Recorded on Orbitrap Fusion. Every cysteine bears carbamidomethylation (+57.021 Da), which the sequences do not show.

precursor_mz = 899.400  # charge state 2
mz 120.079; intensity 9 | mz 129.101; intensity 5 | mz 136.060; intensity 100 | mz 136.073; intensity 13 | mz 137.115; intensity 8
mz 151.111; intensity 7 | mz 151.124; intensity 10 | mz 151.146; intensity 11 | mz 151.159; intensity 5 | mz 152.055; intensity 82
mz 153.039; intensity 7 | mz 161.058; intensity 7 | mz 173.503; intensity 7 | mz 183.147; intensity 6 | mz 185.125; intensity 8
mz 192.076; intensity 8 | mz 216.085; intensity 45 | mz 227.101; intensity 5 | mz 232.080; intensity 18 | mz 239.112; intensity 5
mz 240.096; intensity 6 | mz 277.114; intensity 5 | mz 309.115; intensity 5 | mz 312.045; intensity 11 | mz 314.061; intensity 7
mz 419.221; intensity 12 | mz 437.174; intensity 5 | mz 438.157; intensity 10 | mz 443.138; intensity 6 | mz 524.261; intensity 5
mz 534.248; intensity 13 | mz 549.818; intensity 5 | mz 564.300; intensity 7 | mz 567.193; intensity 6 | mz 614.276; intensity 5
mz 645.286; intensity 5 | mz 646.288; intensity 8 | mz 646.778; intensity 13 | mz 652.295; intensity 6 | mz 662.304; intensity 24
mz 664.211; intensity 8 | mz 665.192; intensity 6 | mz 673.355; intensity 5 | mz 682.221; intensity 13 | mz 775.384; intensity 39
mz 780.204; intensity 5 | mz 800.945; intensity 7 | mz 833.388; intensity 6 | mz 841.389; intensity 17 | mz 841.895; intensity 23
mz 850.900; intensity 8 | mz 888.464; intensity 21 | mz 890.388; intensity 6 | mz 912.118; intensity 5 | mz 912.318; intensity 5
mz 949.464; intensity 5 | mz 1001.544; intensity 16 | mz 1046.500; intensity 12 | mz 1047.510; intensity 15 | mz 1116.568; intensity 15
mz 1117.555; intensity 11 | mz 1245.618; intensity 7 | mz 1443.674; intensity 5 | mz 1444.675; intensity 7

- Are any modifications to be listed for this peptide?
  Yes. Modification(s): phosphorylation on S3 and a heavy SILAC label on R14.

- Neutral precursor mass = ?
  Taking the proton mass 1.00728 off the m/z and then multiplying by 2 gives 1796.785 Da.

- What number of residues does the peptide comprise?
  14 residues long.

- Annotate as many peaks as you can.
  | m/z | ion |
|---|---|
| 185.125 | y1 |
| 419.221 | y3 |
| 534.248 | y4 |
| 662.304 | y5 |
| 775.384 | y6 |
| 888.464 | y7 |
| 1001.544 | y8 |
| 1116.568 | y9 |
| 1245.618 | y10 |
| 645.286 | y5-17 |
| 1443.674 | y12-98 |
| 239.112 | b2-18 |
| 240.096 | b2-17 |
| 780.204 | b6-17 |
| 890.388 | precursor-18(2+) |
| 120.079 | Imm-F |
| 1117.555 | y9+i |
| 1444.675 | y12-98+i |

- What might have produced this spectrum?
  1) QQS[Phospho]EEDLLLQDFSR[Label:13C(6)15N(4)] - 99%